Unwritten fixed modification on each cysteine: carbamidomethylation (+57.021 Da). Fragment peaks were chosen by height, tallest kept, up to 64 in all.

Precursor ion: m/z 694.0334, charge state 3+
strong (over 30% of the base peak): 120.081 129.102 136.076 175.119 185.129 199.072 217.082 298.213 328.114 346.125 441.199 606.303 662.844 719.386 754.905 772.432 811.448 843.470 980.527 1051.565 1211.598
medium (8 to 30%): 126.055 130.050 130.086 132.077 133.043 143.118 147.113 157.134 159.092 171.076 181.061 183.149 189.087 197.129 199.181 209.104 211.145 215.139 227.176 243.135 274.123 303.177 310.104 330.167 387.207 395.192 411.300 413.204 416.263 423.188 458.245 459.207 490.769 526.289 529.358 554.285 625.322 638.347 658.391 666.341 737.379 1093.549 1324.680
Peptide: ESELLALLCAHANEILQR
Confidence: 99%
Not ruled out: none
Modifications: only the fixed ones | Elemental formula: C89H150N26O29S | Precursor error: +0.0 ppm | Share of listed intensity explained: 77% | Backbone bonds with an ion: 15 of 17 | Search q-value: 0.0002
Peak annotations: 133.043 = immonium C(cam); 157.134 = internal LA-CO; 175.119 = y1; 185.129 = internal LA; 189.087 = a2; 199.072 = b2-H2O; 199.181 = internal LL-CO; 209.104 = internal AH; 215.139 = internal EL-CO; 217.082 = b2; 227.176 = internal LL; 243.135 = internal EL; 274.123 = internal LC; 298.213 = internal LLA; 303.177 = y2; 328.114 = b3-H2O; 330.167 = internal SEL; 346.125 = b3; 387.207 = internal LLC; 411.300 = internal LLAL; 416.263 = y3; 441.199 = b4-H2O; 458.245 = internal ALLC; 459.207 = b4; 490.769 = y8^2+; 526.289 = y9^2+; 554.285 = b5-H2O; 606.303 = y10^2+; 625.322 = b6-H2O; 658.391 = y5; 662.844 = y11^2+; 719.386 = y12^2+; 754.905 = y13^2+; 772.432 = y6; 811.448 = y14^2+; 843.470 = y7; 980.527 = y8; 1051.565 = y9; 1211.598 = y10; 1324.680 = y11

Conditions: Peptides were produced with trypsin as the protease. Instrument: Q Exactive HF (fragmentation by HCD).